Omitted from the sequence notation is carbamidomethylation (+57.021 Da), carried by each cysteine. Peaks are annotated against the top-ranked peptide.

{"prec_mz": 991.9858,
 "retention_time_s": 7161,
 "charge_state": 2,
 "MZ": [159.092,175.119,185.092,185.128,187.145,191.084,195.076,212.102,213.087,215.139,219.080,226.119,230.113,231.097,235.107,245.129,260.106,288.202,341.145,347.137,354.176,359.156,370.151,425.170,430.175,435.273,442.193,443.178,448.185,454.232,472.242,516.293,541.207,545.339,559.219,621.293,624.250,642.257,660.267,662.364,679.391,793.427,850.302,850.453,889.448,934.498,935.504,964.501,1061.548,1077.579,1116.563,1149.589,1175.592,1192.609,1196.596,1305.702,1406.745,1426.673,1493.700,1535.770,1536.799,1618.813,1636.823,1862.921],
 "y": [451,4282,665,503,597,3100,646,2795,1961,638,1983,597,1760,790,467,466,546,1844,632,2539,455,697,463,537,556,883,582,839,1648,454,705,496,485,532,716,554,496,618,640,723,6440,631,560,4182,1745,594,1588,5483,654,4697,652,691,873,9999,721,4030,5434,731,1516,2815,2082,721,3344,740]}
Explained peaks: 175.119 y1 +R; 288.202 y2 +L; 435.273 y3 +F; 679.391 y5 +PF; 793.427 y6 +N; 850.453 y7 +G; 964.501 y8 +N; 1077.579 y9 +L; 1192.609 y10 +D; 1305.702 y11 +I; 1406.745 y12 +T; 1535.770 y13 +E; 1636.823 y14 +T; 219.080 b2 +SM; 347.137 b3 +Q; 448.185 b4 +T; 662.364 y5-NH3; 1175.592 y10-NH3; 1618.813 y14-H2O; 430.175 b4-H2O; 559.219 b5-H2O; 660.267 b6-H2O; 191.084 a2; 187.145 TI-CO internal; 212.102 NP internal; 213.087 TE-H2O internal; 215.139 TI internal; 230.113 QT internal; 231.097 TE internal; 245.129 PF internal; 260.106 MQ internal; 341.145 QTE-H2O internal; 359.156 QTE internal
Potential peptides:
- SMQTETIDLNGNPFFLR 99%
PTMs: none
Chemical formula: C87H135N23O28S
Theoretical neutral mass: 1981.9568 Da
Matched intensity: 77%
Bond coverage: 14 of 16
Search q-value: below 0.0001
Source protein: Hydrolase, alpha/beta fold family (SPO1258, Q5LU02)
Organism: Ruegeria pomeroyi
Neutral mass: 1981.957 Da

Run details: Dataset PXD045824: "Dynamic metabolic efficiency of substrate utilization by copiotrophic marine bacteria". The study covers Alteromonas macleodii and Ruegeria pomeroyi DSS-3. Conditions of this sample: strain: DSS-3; material: cells; medium: acetate. The proteins had been digested by trypsin. Instrument of acquisition: Orbitrap Fusion.